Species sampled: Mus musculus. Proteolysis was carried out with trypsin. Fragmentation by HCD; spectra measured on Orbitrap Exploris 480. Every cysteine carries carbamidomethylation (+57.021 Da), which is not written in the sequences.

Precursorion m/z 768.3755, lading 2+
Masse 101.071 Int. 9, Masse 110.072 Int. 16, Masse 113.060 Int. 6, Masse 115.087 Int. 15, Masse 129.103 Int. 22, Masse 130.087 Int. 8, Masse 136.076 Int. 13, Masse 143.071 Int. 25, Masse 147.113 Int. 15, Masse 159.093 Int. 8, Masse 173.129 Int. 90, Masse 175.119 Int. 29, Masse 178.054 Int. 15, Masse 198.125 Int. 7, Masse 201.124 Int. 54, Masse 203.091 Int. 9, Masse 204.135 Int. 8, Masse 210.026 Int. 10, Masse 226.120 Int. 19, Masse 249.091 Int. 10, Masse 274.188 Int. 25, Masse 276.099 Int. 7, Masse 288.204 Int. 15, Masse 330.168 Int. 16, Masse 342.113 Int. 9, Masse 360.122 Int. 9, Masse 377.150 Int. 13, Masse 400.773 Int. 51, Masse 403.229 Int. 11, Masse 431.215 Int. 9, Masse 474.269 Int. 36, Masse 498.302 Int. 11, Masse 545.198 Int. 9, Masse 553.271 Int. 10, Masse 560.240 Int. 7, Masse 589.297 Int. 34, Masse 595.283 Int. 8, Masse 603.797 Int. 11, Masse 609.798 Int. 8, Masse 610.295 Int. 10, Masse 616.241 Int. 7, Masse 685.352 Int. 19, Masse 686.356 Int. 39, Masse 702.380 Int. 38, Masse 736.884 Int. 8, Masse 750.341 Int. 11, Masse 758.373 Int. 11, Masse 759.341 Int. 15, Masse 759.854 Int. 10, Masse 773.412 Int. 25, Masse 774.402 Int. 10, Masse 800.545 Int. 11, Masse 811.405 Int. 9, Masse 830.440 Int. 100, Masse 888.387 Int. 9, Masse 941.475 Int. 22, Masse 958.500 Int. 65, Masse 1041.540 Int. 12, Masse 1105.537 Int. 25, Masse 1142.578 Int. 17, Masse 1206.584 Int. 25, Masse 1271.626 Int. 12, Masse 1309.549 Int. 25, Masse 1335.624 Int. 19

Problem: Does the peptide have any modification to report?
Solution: Yes: oxidation on M5.

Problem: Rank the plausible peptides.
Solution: TVETM[Oxidation]QGALDAEVR (almost certain)

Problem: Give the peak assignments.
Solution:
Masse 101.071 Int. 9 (Q immonium), Masse 110.072 Int. 16 (?), Masse 113.060 Int. 6 (?), Masse 115.087 Int. 15 (?), Masse 129.103 Int. 22 (?), Masse 130.087 Int. 8 (?), Masse 136.076 Int. 13 (?), Masse 143.071 Int. 25 (?), Masse 147.113 Int. 15 (?), Masse 159.093 Int. 8 (?), Masse 173.129 Int. 90 (a(2)), Masse 175.119 Int. 29 (y(1)), Masse 178.054 Int. 15 (?), Masse 198.125 Int. 7 (?), Masse 201.124 Int. 54 (b(2)), Masse 203.091 Int. 9 (?), Masse 204.135 Int. 8 (?), Masse 210.026 Int. 10 (?), Masse 226.120 Int. 19 (?), Masse 249.091 Int. 10 (TM[Oxidation] internal), Masse 274.188 Int. 25 (y(2)), Masse 276.099 Int. 7 (?), Masse 288.204 Int. 15 (?), Masse 330.168 Int. 16 (b(3)), Masse 342.113 Int. 9 (?), Masse 360.122 Int. 9 (?), Masse 377.150 Int. 13 (TM[Oxidation]Q internal), Masse 400.773 Int. 51 (?), Masse 403.229 Int. 11 (y(3)), Masse 431.215 Int. 9 (b(4)), Masse 474.269 Int. 36 (y(4)), Masse 498.302 Int. 11 (?), Masse 545.198 Int. 9 (?), Masse 553.271 Int. 10 (y(10)++), Masse 560.240 Int. 7 (b(5)-H2O), Masse 589.297 Int. 34 (y(5)), Masse 595.283 Int. 8 (y(11)-NH3++), Masse 603.797 Int. 11 (y(11)++), Masse 609.798 Int. 8 (?), Masse 610.295 Int. 10 (?), Masse 616.241 Int. 7 (?), Masse 685.352 Int. 19 (y(6)-NH3), Masse 686.356 Int. 39 (?), Masse 702.380 Int. 38 (y(6)), Masse 736.884 Int. 8 (?), Masse 750.341 Int. 11 (?), Masse 758.373 Int. 11 (?), Masse 759.341 Int. 15 (?), Masse 759.854 Int. 10 (?), Masse 773.412 Int. 25 (y(7)), Masse 774.402 Int. 10 (?), Masse 800.545 Int. 11 (?), Masse 811.405 Int. 9 (?), Masse 830.440 Int. 100 (y(8)), Masse 888.387 Int. 9 (?), Masse 941.475 Int. 22 (y(9)-NH3), Masse 958.500 Int. 65 (y(9)), Masse 1041.540 Int. 12 (y(10)-CH4SO), Masse 1105.537 Int. 25 (y(10)), Masse 1142.578 Int. 17 (y(11)-CH4SO), Masse 1206.584 Int. 25 (y(11)), Masse 1271.626 Int. 12 (y(12)-CH4SO), Masse 1309.549 Int. 25 (?), Masse 1335.624 Int. 19 (y(12))